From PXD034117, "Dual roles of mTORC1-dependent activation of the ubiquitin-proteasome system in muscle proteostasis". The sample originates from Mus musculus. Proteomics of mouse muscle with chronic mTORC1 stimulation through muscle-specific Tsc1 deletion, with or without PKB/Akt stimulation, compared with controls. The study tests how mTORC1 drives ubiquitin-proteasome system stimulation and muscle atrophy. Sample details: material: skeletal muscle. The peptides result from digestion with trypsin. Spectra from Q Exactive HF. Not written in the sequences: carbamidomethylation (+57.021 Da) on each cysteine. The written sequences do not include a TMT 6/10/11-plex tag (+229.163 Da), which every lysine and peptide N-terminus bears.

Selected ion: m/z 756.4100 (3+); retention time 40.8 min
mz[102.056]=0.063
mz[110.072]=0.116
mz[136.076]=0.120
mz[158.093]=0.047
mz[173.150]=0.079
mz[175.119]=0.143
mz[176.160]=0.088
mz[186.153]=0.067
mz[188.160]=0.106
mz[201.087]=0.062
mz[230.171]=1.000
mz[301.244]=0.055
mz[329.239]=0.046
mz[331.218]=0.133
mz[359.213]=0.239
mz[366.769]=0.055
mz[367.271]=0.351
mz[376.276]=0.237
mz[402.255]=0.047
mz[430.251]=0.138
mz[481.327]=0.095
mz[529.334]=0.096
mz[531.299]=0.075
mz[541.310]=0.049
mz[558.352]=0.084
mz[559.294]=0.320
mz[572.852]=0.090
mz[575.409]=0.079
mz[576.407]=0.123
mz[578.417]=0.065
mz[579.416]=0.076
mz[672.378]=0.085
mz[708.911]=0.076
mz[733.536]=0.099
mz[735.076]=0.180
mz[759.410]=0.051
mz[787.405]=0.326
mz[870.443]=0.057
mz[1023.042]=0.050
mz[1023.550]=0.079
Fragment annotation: y1 +K = 376.28; y2 +K = 733.54; y2^2+ = 367.27; y4^2+ +LD = 481.33; b1 +E = 359.21; b2 +A = 430.25; b3 +E = 559.29; b4 +L = 672.38; b5 +D = 787.41; b6-CH4SO = 870.44; a1 = 331.22; a2 = 402.26; a3 = 531.30; a5 = 759.41; prec-CH4SO^3+ = 735.08; internal AE = 201.09; imm E = 102.06; whole tag = 230.17
Rank 1: EAELDM[Oxidation]NEELDKK - high, 99%
Modified residues: oxidation on M6
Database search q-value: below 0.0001
Source protein: Platelet-activating factor acetylhydrolase IB subunit beta (Pafah1b1, P63005)
Precursor neutral mass: 2266.208 Da
Residues whose order the peaks leave open: M6-E9, L10-D11